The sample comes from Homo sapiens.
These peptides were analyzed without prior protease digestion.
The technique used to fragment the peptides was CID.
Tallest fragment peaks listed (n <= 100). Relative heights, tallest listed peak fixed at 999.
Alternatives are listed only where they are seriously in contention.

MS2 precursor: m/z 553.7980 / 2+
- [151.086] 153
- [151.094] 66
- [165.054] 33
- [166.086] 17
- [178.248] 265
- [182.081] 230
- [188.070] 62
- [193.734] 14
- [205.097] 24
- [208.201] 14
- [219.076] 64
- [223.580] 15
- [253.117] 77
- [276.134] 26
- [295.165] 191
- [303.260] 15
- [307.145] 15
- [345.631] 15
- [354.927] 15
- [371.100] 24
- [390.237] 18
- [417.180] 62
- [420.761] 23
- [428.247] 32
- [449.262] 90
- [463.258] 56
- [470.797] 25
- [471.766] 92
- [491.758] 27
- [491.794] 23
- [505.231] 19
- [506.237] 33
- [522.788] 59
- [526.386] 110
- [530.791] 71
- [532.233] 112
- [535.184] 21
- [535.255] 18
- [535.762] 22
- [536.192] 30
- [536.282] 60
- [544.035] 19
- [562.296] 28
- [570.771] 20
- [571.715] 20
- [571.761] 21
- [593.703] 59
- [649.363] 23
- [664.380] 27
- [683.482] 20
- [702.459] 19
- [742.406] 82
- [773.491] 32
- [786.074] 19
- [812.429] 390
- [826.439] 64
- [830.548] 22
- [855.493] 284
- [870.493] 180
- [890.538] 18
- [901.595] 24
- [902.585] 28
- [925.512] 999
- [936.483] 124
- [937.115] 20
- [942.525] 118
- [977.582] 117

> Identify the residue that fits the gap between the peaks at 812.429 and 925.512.
A residue mass of 113.084, that of leucine or isoleucine (L/I), matches the observed gap of 113.083.

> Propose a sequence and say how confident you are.
VADLHLYLY
Confidence in the match: 99%
Other candidates: nothing close

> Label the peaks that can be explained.
182.081: y1
295.165: y2
936.483: y7
536.282: b5
649.363: b6
812.429: b7
925.512: b8
463.258: b8++
390.237: int LYL
Probable co-eluting peptide: KSLLKIFAW (2+), giving y1 205.097, y2 276.134, y5 664.380, b6 683.482, b7 830.548, y8 977.582